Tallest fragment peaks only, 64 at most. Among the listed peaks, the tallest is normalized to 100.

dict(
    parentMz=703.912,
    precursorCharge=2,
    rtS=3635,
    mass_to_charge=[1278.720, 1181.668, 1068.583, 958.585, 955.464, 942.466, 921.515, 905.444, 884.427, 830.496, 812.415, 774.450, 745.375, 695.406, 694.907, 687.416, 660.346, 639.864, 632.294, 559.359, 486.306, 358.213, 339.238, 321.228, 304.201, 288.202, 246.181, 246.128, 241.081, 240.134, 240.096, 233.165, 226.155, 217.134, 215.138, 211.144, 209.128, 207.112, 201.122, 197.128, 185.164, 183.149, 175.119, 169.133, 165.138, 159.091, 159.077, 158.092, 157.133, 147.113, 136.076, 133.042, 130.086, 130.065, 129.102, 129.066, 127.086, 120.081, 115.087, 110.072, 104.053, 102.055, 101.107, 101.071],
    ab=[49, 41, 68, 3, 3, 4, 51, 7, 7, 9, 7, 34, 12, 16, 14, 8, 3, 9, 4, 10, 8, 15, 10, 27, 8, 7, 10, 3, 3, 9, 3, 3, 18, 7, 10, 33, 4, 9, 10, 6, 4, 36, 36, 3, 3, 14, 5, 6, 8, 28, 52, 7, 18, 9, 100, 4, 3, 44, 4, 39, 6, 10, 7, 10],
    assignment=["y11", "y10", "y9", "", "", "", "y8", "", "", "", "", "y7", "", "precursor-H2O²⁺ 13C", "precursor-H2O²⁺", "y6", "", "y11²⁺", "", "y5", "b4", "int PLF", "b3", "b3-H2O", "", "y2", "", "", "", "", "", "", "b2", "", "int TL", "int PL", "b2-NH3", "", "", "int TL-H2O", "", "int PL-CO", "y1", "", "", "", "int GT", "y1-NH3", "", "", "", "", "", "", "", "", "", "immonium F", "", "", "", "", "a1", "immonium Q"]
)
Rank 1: KPLFFSQGTLLR - near certain, 99%
Molecular formula: C67H107N17O16
Monoisotopic mass: 1405.8082 Da
Intensity explained: 57%
Cleavages seen: 9 of 11
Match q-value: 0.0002
Measured neutral mass: 1405.809 Da

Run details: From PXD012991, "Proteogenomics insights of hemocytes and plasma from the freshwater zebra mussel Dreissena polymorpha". The sample was obtained from Dreissena polymorpha. The digest was prepared with trypsin. Analysis was carried out on Q Exactive.